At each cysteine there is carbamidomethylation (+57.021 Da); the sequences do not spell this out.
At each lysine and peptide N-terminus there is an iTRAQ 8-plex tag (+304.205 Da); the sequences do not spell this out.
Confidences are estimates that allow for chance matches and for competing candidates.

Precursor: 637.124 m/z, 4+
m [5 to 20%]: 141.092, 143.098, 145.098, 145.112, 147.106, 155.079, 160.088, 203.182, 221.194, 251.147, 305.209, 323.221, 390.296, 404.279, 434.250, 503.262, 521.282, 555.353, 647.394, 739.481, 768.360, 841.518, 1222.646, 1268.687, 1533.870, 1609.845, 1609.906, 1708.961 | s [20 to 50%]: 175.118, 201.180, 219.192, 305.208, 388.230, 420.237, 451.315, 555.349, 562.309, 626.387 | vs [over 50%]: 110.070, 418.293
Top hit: LHALVVGPGLGRDDLLLNNVR [90%]
Modified residues: only the fixed ones
Chemical formula: C106[13C]7H193N34[15N]O31
Theoretical neutral mass: 2544.4807 Da
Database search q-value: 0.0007
Order not fixed by the main ion series: L4-D14, L15-N18, N19-V20
Identified fragments: 110.070 imm H, 418.293 b1, 626.387 b3, 175.118 y1, 388.230 y3, 155.079 internal GP, 555.353 b2, 841.518 y7, 305.209 tag ion, 390.296 a1

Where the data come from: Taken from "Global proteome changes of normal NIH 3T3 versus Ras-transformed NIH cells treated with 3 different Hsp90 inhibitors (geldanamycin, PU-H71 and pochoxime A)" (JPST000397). The analysed material came from Mus musculus. Conditions of this sample: material: cultured fibroblast cells; time: 24 h treatment; medium: DMEM with 10% fetal bovine serum; mixed in run: normal NIH-3T3 and Ras-transformed NIH-3T3 cells treated with vehicle (DMSO), geldanamycin, PU-H71 or pochoxime A. Enzyme: trypsin. The mass spectrometer used for acquisition was TripleTOF 5600.